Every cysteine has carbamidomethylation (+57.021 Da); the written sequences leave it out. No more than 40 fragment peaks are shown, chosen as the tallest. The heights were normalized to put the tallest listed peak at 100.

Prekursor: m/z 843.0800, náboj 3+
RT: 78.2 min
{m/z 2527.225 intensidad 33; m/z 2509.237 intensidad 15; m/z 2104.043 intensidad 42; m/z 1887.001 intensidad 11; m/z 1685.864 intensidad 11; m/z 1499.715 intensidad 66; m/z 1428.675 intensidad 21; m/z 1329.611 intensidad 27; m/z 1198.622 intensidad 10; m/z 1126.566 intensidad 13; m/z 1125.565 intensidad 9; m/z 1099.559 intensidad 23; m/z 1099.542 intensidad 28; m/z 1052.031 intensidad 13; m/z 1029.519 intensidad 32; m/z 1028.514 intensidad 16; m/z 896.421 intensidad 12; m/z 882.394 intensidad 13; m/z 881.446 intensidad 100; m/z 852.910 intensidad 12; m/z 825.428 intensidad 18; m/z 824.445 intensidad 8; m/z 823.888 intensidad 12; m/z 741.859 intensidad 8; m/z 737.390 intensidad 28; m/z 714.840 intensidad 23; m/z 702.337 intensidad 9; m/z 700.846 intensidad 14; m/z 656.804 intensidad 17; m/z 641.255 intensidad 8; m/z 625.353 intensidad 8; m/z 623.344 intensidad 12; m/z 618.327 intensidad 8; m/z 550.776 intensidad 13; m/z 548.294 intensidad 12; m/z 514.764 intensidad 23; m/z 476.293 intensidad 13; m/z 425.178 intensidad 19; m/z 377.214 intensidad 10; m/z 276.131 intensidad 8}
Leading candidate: YNFTDGALKDFGVAFGSNFVTTR (confidence 0.99)
Mods: none; Bond coverage: 11 of 22; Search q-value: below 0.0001; Protein's organism: Flavobacterium johnsoniae; Stretches of unproven order: Y1-N2, T4-D5, G6-L8, K9-G12, G16-S17, F19-V20, T21-R23
Assignments: 377.214 y3 +TTR, 623.344 y5 +FV, 737.390 y6 +N, 881.446 y8 +GS, 1028.514 y9 +F, 514.764 y9 2+, 1099.559 y10 +A, 1198.622 y11 +V, 1887.001 y18, 1052.031 y20 2+ +TD, 1125.565 y21 2+ +F, 425.178 b3 +YNF, 641.255 b5 +TD, 882.394 b8 +GAL, 1329.611 b12, 1428.675 b13 +V, 714.840 b13 2+, 1499.715 b14 +A, 823.888 b15 2+ +F, 656.804 b12-NH3 2+, 741.859 b14-NH3 2+, 2527.225 parent

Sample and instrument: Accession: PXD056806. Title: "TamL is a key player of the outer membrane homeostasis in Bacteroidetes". Source species: Flavobacterium johnsoniae. Sample conditions: medium: CYE medium. Digestion was done with trypsin. The mass spectrometer used for acquisition was timsTOF Pro.